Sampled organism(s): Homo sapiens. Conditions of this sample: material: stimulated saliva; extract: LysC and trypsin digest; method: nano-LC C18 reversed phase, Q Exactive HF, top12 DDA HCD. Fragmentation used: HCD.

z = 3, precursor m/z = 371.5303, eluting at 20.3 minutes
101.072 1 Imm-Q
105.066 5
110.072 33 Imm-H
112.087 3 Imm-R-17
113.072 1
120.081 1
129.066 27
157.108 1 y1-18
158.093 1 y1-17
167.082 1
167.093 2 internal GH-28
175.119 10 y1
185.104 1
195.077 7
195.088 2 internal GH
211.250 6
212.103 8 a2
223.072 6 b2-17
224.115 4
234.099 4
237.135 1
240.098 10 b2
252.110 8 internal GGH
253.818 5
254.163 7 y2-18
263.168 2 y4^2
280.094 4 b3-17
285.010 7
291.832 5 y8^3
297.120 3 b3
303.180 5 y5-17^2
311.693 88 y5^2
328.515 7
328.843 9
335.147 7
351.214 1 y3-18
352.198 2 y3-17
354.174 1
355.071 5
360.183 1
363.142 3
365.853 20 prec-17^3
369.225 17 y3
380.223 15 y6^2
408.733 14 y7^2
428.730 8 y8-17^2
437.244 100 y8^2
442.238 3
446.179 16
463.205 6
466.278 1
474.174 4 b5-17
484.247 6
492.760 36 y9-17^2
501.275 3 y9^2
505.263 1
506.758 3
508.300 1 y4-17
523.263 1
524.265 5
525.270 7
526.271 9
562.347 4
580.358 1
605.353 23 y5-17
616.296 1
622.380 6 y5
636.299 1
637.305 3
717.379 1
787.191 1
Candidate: (-17.03)-QQGGHPRPPR
Reliability: 99%
Molecular formula: C47H73N19O13 | Calculated monoisotopic mass: 1111.5635 Da | Error: +5.0 ppm | Matched intensity: 72% | Organism: Homo sapiens | Precursor neutral mass: 1111.569 Da | Stretches of unproven order: none